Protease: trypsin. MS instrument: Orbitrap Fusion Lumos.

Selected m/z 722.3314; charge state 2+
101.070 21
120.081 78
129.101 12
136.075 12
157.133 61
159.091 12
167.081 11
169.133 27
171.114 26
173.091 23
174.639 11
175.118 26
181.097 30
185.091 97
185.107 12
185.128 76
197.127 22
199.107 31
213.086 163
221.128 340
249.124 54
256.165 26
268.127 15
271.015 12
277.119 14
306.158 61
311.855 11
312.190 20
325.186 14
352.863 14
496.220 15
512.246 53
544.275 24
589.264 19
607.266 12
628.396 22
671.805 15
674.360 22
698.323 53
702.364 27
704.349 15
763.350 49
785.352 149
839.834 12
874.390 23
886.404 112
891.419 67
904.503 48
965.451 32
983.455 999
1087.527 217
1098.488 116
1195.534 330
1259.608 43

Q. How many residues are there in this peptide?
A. Length: 12 residues.

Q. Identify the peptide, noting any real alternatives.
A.
1. TFPDPTSWYSSR (high)

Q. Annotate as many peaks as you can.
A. imm. F (120.08); imm. Y (136.08); imm. W (159.09); PT-CO internal (171.11); y1+ (175.12); PT-H2O internal (181.10); PD-CO internal (185.09); PT internal (199.11); PD internal (213.09); a2+ (221.13); b2+ (249.12); y4+ (512.25); y10-H2O++ (589.26); y11++ (671.81); y5+ (698.32); y6+ (785.35); y7+ (886.40); y8-H2O+ (965.45); y8+ (983.46); y9+ (1098.49); y10+ (1195.53)

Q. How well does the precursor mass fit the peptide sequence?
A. Calc. m/z 722.3306, error +1.1 ppm.

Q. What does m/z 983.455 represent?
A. The peak at m/z 983.455 is the ion y8+, which here means the last 8 residues (PTSWYSSR), charge 1+.

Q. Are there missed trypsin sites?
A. Zero.

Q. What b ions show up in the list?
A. b2.